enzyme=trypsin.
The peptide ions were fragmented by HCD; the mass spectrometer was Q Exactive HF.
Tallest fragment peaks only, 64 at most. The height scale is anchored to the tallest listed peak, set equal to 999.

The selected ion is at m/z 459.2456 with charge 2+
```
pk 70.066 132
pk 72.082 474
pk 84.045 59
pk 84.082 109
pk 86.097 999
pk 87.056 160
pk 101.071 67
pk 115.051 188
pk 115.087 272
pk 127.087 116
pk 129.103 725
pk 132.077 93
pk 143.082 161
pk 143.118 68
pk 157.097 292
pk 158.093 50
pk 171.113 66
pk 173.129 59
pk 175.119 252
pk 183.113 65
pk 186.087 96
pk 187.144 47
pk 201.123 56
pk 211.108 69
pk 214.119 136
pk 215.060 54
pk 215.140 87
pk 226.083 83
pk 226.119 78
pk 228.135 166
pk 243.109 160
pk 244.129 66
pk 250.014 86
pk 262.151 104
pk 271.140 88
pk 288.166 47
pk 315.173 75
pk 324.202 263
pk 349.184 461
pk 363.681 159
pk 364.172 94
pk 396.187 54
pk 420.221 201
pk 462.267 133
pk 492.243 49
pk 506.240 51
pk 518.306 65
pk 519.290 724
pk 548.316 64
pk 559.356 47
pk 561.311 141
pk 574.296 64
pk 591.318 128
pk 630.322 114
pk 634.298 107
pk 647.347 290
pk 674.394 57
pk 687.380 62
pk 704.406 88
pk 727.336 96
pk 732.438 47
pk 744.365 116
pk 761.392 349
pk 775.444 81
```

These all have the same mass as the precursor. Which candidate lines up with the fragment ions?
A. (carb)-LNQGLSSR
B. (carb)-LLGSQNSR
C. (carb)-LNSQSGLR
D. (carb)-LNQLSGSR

A: (carb)-LNQGLSSR.

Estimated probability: 0.90
Labelled peaks:
mz,ion
86.097,imm(L/I)
129.103,a1
519.290,y5
349.184,y3
761.392,y7
157.097,b1
647.347,y6
175.119,y1
243.109,internal NQ
87.056,imm(N)
462.267,y4
744.365,y7-NH3
630.322,y6-NH3
262.151,y2
186.087,internal QG
271.140,b2
315.173,y6-H2O^2+
143.118,internal GL-CO
101.071,imm(Q)
171.113,internal GL
183.113,internal LS-H2O
84.045,imm(Q-NH3)
173.129,internal LS-CO
201.123,internal LS
158.093,y1-NH3